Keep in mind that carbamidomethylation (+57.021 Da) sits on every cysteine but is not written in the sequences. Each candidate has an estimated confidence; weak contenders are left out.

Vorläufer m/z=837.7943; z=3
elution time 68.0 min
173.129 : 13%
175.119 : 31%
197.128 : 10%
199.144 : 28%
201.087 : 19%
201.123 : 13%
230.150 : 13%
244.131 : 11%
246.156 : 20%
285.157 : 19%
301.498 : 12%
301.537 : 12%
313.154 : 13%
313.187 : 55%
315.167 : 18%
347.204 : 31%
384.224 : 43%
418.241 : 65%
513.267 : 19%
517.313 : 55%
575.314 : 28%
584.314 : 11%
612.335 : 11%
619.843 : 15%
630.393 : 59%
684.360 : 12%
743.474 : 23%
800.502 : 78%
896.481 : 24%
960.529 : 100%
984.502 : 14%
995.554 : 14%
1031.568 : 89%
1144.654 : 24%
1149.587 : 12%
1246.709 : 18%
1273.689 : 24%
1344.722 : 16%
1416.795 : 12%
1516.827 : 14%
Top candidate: VVNAPTSNIVTAAELACGLLVATAR [99%]
Modified residues: only the fixed ones
Formula: C108H187N31O35S
Monoisotopic mass: 2510.3527 Da
Error: +3.3 ppm
Explained intensity: 83%
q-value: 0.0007
Source protein: D-3-phosphoglycerate dehydrogenase (serA, A0ABY6IC59)
Taxon: Streptomyces peucetius
Precursor neutral mass: 2510.361 Da
Residues whose order the peaks leave open: P5-I9, T11-A12
Peak annotations: 173.129 = int(VT-CO), 175.119 = y1, 199.144 = b2, 201.087 = int(AE), 201.123 = int(VT), 244.131 = int(TAA), 246.156 = y2, 285.157 = int(VNA), 313.187 = b3, 315.167 = int(SNI), 347.204 = y3, 384.224 = b4, 418.241 = y4, 513.267 = int(PTSNI), 517.313 = y5, 612.335 = int(PTSNIV), 630.393 = y6, 743.474 = y7, 800.502 = y8, 896.481 = b9, 960.529 = y9, 995.554 = b10, 1031.568 = y10, 1144.654 = y11, 1273.689 = y12, 1344.722 = y13, 1516.827 = y15

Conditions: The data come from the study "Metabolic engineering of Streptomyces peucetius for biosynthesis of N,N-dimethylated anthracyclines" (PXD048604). The sample material stems from Streptomyces peucetius subsp. caesius. Digestion of the proteins employed trypsin. MS2 spectra: HCD, acquired on Q Exactive HF.